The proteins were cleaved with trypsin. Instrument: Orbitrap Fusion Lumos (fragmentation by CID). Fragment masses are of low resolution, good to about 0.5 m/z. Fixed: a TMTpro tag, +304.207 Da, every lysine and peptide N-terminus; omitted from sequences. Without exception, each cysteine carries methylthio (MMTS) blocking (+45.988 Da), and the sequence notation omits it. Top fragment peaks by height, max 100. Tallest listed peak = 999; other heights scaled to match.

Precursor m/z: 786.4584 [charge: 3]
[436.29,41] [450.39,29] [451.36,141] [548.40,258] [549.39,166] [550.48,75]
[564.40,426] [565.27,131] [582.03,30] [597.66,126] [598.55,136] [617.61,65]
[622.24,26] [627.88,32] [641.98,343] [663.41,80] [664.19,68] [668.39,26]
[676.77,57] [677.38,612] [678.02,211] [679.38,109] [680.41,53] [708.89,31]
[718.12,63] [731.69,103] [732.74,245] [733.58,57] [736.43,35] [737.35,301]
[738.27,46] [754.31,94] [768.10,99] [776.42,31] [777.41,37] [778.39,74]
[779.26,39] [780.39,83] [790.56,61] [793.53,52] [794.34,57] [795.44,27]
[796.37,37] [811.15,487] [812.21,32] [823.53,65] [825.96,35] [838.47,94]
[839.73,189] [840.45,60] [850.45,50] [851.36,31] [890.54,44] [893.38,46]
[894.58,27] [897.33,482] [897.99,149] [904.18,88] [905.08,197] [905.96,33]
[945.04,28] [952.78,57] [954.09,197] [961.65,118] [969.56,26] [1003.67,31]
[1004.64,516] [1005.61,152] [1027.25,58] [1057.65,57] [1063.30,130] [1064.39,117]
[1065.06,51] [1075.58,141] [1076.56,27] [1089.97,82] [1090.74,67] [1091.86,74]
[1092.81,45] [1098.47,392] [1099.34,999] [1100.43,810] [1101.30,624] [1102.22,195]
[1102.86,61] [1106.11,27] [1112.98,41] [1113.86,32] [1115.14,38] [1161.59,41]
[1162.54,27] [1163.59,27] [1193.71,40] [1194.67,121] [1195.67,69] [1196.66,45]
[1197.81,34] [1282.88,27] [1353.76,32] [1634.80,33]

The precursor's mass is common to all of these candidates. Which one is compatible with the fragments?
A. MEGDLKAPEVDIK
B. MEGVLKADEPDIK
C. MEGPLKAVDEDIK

Answer: A

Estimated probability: 99%
Peak labels: 677.38 (b7(2+)), 1004.64 (y6), 811.15 (y9(2+)), 897.33 (y11(2+) or b11(2+)), 564.40 (y2), 641.98 (b6(2+)), 737.35 (b4), 954.09 (b12(2+)), 839.73 (b10(2+)), 1005.61 (y6 iso1), 1075.58 (y7), 451.36 (y1), 598.55 (y11(3+)), 961.65 (y12(2+)), 679.38 (y3), 754.31 (y8(2+)), 780.39 (precursor-18(3+)), 790.56 (b9(2+)), 1057.65 (y7-18), 680.41 (y3 iso1), 850.45 (b5), 738.27 (b4 iso1), 890.54 (y5-17), 436.29 (b1), 1353.76 (b7), 851.36 (b5 iso1), 1076.56 (y7 iso1), 1282.88 (b6), 622.24 (b3)